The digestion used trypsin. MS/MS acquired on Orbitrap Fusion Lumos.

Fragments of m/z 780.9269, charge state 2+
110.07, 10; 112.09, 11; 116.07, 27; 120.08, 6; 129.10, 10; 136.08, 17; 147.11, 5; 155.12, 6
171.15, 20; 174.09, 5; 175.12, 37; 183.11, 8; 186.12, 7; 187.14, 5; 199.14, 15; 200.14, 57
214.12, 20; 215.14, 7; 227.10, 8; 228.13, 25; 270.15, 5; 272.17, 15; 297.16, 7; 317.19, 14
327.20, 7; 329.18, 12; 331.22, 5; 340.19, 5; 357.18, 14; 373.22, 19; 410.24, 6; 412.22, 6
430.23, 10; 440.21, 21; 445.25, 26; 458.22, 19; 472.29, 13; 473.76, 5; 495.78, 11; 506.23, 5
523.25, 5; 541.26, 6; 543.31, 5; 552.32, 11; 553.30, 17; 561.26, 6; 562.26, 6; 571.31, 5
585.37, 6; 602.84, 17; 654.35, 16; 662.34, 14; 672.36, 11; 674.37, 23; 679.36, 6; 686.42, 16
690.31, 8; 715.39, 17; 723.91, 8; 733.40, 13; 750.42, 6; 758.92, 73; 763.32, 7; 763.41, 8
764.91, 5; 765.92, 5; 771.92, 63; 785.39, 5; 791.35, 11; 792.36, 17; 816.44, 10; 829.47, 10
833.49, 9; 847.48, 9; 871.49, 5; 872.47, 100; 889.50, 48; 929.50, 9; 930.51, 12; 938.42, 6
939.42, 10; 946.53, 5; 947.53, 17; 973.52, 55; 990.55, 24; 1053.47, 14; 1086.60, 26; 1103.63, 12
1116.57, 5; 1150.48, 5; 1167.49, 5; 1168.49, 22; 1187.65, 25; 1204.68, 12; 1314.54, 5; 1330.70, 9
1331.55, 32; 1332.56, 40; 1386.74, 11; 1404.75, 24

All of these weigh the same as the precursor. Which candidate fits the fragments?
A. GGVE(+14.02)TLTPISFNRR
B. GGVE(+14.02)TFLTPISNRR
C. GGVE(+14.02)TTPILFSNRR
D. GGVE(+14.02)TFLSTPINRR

A
b and y ions matched: 19 for A, 13 for B, 14 for C and 13 for D.

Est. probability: 90%
Peak annotations: {"112.09": "imm(R-NH3)", "120.08": "imm(F)", "175.12": "y1+", "186.12": "a3+", "187.14": "internal TL-CO", "214.12": "b3+", "215.14": "internal TL", "329.18": "a4+", "331.22": "y2+", "357.18": "b4+", "430.23": "a5+", "440.21": "b5-H2O+", "445.25": "y7++", "458.22": "b5+", "495.78": "y8++", "543.31": "y9-H2O++", "552.32": "y9++", "553.30": "b6-H2O+", "571.31": "b6+", "602.84": "y10++", "654.35": "b7-H2O+", "662.34": "y5-NH3+", "672.36": "b7+", "674.37": "y11++", "679.36": "y5+", "715.39": "y12-NH3++", "723.91": "y12++", "771.92": "p-H2O++", "871.49": "y7-H2O+", "872.47": "y7-NH3+", "889.50": "y7+", "973.52": "y8-NH3+", "990.55": "y8+", "1086.60": "y9-NH3+", "1103.63": "y9+", "1187.65": "y10-NH3+", "1204.68": "y10+", "1330.70": "y11-NH3+", "1386.74": "b13+"}